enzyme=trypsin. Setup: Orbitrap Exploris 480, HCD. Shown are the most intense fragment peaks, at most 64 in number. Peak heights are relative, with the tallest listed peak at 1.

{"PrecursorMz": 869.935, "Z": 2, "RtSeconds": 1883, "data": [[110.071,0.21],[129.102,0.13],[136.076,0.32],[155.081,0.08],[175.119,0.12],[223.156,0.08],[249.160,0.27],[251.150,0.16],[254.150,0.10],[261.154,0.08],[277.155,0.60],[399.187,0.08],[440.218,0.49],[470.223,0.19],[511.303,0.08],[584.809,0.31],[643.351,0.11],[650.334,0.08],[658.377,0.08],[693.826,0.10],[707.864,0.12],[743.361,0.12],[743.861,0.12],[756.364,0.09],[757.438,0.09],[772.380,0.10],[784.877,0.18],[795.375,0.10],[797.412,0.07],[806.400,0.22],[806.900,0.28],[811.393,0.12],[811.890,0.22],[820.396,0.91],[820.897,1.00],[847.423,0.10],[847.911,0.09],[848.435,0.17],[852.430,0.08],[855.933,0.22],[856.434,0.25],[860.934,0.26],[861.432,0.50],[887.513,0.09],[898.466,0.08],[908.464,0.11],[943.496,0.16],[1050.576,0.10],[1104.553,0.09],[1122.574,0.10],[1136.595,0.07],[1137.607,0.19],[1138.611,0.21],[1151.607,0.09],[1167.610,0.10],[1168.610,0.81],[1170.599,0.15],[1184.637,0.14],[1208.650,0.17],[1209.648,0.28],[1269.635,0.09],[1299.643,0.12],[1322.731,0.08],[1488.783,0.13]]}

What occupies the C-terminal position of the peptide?
K (lysine).

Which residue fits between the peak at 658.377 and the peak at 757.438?
Peak-to-peak difference 99.061; matches valine (V), residue mass 99.068.

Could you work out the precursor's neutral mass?
First m/z − 1.00728, then × 2: 1737.855 Da.

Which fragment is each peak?
110.07,imm(H)
129.10,y1-H2O
136.08,imm(Y)
249.16,a2
261.15,y2
277.16,b2
440.22,b3
511.30,y4
584.81,y10(2+)
650.33,y11(2+)
658.38,y5
757.44,y6
860.93,p-H2O(2+)
861.43,p-NH3(2+)
943.50,y8
1151.61,y10-NH3
1168.61,y10
1299.64,y11

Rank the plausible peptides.
  LYYMPQGEVFHLNK (confidence 99%)

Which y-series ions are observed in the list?
y2, y4, y5, y6, y8, y10 and y11.

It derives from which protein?
HlyD family efflux transporter periplasmic adaptor subunit (Amuc_0359, B2UMZ2), residues 314 to 327.

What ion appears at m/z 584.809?
Ion: y10(2+). m/z: 584.809. Corresponds to the last 10 residues (PQGEVFHLNK), charge 2+.

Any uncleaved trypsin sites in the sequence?
There are none.